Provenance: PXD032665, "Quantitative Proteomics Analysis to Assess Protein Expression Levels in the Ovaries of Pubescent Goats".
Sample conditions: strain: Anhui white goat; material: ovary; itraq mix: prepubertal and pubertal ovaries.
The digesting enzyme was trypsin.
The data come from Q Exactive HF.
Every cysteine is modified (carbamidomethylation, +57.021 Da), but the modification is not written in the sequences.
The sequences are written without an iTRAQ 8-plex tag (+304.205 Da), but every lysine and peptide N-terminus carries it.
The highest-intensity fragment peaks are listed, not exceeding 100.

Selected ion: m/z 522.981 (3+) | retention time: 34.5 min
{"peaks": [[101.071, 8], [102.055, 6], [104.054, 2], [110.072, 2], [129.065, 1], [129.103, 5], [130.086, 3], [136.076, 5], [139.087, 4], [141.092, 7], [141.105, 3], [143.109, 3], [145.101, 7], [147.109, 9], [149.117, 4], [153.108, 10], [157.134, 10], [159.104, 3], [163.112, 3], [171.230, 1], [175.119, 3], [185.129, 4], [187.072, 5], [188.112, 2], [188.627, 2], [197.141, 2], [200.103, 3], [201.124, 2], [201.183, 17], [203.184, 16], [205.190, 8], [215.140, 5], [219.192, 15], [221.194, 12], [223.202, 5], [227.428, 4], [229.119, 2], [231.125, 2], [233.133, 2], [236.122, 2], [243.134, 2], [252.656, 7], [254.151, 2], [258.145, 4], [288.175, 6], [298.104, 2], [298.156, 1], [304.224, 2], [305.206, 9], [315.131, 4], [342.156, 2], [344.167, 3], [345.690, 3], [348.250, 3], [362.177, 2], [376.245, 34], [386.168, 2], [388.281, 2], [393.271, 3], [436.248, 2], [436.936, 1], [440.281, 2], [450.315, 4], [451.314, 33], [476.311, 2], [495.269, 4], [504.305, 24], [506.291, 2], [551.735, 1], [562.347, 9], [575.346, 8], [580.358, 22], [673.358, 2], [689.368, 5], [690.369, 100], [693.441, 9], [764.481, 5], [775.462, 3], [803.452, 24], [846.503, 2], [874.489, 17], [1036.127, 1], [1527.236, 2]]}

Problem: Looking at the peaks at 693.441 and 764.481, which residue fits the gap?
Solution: The two peaks differ by 71.040; this matches alanine (A), residue mass 71.037.

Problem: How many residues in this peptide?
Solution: Its length is 9 residues.

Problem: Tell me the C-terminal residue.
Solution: K, lysine.

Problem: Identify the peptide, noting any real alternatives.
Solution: AQADLALEK
Certainty: confident
Other candidates: none found

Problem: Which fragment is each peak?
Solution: 101.071 is immonium Q, 102.055 is immonium E, 157.134 is internal LA-CO, 185.129 is internal LA, 187.072 is internal AD, 200.103 is internal QA, 201.124 is internal DL-CO, 215.140 is internal LE-CO, 229.119 is internal DL, 243.134 is internal LE, 348.250 is a1, 376.245 is b1, 451.314 is y1, 476.311 is a2, 504.305 is b2, 562.347 is y2-H2O, 575.346 is b3, 580.358 is y2, 690.369 is b4, 693.441 is y3, 764.481 is y4, 775.462 is a5, 803.452 is b5, 874.489 is b6

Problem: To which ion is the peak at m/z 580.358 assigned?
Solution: Identity of m/z 580.358: y2 - the last 2 residues (EK), charge 1+.

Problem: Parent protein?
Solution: Nuclear mitotic apparatus protein 1 (NUMA1, A0A452DV52), residues 1015 to 1023; it is shared, with other genes numbering 6.

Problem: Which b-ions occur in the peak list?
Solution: b1, b2, b3, b4, b5 and b6.

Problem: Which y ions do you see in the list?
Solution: y1, y2, y3 and y4.